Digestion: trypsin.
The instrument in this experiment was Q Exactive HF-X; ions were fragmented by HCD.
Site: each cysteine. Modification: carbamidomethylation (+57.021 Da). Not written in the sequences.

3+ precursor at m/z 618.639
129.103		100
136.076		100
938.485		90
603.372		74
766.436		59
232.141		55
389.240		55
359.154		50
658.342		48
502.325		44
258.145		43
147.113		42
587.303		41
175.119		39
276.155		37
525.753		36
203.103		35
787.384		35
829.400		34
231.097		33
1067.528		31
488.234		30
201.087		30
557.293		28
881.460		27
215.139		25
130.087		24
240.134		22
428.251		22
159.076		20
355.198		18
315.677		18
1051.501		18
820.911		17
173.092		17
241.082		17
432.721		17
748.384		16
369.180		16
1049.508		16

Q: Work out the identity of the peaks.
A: 147.113 y1 | 276.155 y2 | 389.240 y3 | 502.325 y4 | 603.372 y5 | 766.436 y6 | 881.460 y7 | 938.485 y8 | 1067.528 y9 | 231.097 b2 | 488.234 b4 | 587.303 b5 | 658.342 b6 | 787.384 b7 | 129.103 y1-H2O | 130.087 y1-NH3 | 258.145 y2-H2O | 432.721 y7-NH3^2 | 1049.508 y9-H2O | 525.753 y9-NH3^2 | 203.103 a2 | 173.092 AE-CO internal | 201.087 AE internal | 215.139 TL internal | 428.251 KEVA internal | 136.076 imm(Y)

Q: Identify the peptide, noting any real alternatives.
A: TEKEVAEEGDYTLLEK
How sure: high, 99%
Could also be: none in contention

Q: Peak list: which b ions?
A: b2, b4, b5, b6 and b7.

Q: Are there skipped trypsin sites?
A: The enzyme failed to cut after K3, giving a count of 1.

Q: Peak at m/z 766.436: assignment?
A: m/z 766.436 is assigned as y6, that is, the last 6 residues (YTLLEK), charge 1+.